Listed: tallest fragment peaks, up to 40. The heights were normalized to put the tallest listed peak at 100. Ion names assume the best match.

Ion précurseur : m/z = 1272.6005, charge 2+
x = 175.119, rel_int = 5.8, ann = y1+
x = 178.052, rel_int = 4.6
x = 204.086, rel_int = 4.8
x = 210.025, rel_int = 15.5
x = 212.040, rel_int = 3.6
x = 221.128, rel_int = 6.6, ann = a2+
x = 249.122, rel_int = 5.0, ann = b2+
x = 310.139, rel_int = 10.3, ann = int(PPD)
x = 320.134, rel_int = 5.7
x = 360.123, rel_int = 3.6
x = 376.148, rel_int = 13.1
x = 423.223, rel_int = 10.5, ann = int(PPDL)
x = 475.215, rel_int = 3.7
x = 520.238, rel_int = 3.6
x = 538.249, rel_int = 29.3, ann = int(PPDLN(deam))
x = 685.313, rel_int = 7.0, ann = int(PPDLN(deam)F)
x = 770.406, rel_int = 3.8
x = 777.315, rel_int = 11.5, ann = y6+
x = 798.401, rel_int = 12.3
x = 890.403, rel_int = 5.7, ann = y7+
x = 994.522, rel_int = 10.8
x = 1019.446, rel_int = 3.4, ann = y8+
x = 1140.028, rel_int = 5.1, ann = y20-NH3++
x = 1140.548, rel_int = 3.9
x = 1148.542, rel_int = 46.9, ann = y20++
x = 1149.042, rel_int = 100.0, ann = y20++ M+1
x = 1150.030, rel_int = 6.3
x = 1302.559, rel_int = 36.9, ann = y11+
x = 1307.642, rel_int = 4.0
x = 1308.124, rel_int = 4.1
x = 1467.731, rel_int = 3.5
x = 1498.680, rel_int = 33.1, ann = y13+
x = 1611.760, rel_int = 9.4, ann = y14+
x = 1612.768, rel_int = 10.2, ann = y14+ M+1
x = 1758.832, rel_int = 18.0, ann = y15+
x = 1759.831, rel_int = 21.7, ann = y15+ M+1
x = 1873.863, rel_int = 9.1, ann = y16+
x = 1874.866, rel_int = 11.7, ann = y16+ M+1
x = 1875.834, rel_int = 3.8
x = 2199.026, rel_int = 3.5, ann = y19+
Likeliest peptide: TFPPDLN(deam)FLPVPGEELPEEC(cam)SR - 98%
Modified residues: deamidation on N7 and carbamidomethylation on C20; Elemental formula: C114H170N26O38S; Cleavages seen: 11 of 21; Protein: Clustered mitochondria protein homolog (Cluh, Q5SW19); Species: Mus musculus

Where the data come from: The study's record names Homo sapiens and Mus musculus. Protease for the digest: trypsin. The mass spectrometer used for acquisition was Q Exactive.